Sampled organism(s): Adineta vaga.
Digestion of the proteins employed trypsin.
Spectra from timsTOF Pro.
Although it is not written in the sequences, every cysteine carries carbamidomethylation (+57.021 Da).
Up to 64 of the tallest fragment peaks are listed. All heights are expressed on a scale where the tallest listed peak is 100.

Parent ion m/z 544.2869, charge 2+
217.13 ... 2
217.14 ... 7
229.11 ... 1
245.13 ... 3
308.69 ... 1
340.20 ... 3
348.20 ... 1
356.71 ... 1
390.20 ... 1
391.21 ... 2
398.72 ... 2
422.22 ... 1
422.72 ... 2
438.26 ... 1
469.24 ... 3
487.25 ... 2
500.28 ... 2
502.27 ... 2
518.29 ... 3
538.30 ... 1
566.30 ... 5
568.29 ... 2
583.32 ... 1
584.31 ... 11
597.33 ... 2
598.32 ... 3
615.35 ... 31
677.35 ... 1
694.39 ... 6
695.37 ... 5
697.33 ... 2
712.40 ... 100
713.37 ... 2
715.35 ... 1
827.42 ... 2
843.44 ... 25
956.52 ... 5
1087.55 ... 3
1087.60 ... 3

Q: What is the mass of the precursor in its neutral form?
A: That works out to 1086.559 Da: (m/z − 1.00728) × 2.

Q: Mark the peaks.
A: y3 at 390.20, y4 at 518.29, y5 at 615.35, y6 at 712.40, y6++ at 356.71, y7 at 843.44, y7++ at 422.22, y8 at 956.52, b2 at 245.13, y4-H2O at 500.28, y5-H2O at 597.33, y5-NH3 at 598.32, y6-H2O at 694.39, y6-NH3 at 695.37, a2 at 217.14, internal-PKNE at 469.24, internal-PPKNE at 566.30

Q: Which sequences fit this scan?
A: MLMPPKNEK
Probability: 0.99

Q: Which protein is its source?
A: CSD domain-containing protein (EDS130_LOCUS3668, A0A813R739, Adineta ricciae), residues 92 to 100; number of other genes with the same peptide: 11.

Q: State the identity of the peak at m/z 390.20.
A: Ion y3 is the peak at m/z 390.20: the last 3 residues (NEK), charge 1+.